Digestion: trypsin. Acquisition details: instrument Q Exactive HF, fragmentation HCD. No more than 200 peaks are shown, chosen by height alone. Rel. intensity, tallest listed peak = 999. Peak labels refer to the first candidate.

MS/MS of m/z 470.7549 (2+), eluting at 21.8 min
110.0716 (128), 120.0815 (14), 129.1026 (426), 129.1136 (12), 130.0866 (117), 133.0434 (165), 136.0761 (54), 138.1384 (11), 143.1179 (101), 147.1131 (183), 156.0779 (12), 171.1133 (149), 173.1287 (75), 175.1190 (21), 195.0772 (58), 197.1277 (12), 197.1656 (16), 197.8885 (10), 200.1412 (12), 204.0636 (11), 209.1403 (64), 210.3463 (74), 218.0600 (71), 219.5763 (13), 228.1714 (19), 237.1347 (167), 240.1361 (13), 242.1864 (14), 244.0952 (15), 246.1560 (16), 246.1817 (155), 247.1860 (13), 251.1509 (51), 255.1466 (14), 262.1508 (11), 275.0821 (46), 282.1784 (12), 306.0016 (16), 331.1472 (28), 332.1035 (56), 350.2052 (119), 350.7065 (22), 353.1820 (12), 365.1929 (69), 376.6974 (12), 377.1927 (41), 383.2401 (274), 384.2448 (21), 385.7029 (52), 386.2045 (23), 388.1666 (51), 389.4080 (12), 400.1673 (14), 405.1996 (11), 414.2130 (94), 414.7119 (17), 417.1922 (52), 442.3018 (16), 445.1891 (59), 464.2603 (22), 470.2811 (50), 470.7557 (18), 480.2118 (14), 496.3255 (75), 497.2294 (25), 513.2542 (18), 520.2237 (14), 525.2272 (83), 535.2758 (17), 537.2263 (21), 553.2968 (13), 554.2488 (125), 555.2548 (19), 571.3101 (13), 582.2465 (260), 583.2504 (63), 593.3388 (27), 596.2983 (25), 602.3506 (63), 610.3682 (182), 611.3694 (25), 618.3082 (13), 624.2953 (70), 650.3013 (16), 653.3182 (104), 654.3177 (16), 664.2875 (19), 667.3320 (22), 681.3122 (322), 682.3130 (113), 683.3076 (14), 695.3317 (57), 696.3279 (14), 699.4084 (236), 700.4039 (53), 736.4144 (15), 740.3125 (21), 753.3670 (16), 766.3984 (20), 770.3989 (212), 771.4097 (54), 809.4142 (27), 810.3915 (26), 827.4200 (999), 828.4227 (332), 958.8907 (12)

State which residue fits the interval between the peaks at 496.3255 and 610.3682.
Peak-to-peak difference 114.0427; matches asparagine (N), residue mass 114.0429.

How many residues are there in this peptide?
A total of 8 residues.

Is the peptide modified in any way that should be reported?
Yes. Modification entry: carbamidomethylation on C3.

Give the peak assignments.
y1 = 147.1131, y2 = 246.1817, y3 = 383.2401, y4 = 496.3255, y5 = 610.3682, y6 = 770.3989, y6 2+ = 385.7029, y7 = 827.4200, y7 2+ = 414.2130, b2 = 171.1133, b3 = 331.1472, b4 = 445.1891, b6 = 695.3317, y1-H2O = 129.1026, y1-NH3 = 130.0866, y2-H2O = 228.1714, y5-NH3 = 593.3388, y6-NH3 = 753.3670, y6-NH3 2+ = 377.1927, y7-NH3 = 810.3915, a2 = 143.1179, a4 = 417.1922, a6 = 667.3320, parent 2+ = 470.7557, int HV-CO = 209.1403, int GC[Carbamidomethyl] = 218.0600, int HV = 237.1347, int IH = 251.1509, int C[Carbamidomethyl]N = 275.0821, int GC[Carbamidomethyl]N = 332.1035, int NIH = 365.1929, int C[Carbamidomethyl]NI = 388.1666, int NIHV = 464.2603, int C[Carbamidomethyl]NIH = 525.2272, Imm-H = 110.0716, Imm-C(cam) = 133.0434, y2 13C = 247.1860, y3 13C = 384.2448, y6 2+ 13C = 386.2045, y7 2+ 13C = 414.7119, y5 13C = 611.3694, y7 13C = 828.4227

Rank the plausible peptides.
* IGC[Carbamidomethyl]NIHVK: high, 99%

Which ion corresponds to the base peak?
The signal at m/z 827.4200 is annotated y7: the last 7 residues (GCNIHVK), charge 1+.

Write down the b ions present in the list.
b2, b3, b4 and b6.

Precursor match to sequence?
Calculated m/z: 470.7553; error: -0.8 ppm.

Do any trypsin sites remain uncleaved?
No missed sites.